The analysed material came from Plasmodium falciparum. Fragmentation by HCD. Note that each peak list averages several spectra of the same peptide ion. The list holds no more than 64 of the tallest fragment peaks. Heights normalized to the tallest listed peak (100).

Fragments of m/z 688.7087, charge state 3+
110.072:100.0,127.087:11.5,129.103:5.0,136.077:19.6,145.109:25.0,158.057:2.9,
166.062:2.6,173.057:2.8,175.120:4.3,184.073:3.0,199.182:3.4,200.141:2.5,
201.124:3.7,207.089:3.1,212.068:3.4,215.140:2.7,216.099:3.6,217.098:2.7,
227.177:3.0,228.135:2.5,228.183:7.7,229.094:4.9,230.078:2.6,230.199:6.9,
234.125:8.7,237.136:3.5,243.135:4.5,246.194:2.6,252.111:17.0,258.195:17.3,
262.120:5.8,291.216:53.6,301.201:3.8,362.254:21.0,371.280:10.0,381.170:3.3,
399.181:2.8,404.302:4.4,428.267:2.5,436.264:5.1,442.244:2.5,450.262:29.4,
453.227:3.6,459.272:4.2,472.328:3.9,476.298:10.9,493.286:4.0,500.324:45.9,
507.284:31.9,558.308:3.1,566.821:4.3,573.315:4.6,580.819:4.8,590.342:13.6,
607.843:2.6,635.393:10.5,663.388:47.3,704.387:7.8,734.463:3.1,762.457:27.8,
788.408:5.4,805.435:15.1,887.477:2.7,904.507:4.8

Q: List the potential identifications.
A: {"(itraq4)-LIEYVHNFVTNNNAK(itraq4)": "99%"}

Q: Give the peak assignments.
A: imm H (110.072), imm Y (136.077), cleaved tag (145.109), int(VT) (201.124), int(IE-CO) (215.140), int(TN) (216.099), int(NN) (229.094), a1 (230.199), int(NF-CO) (234.125), int(VH) (237.136), int(IE) (243.135), int(HN) (252.111), b1 (258.195), int(NF) (262.120), y1 (291.216), y2 (362.254), b2 (371.280), int(HNF) (399.181), b6++ (450.262), y3-NH3 (459.272), a3 (472.328), y3 (476.298), b3 (500.324), b7++ (507.284), y4-NH3 (573.315), b8++ (580.819), y4 (590.342), a4 (635.393), b4 (663.388), y5 (704.387), a5 (734.463), b5 (762.457), y6-NH3 (788.408), y6 (805.435), y7 (904.507)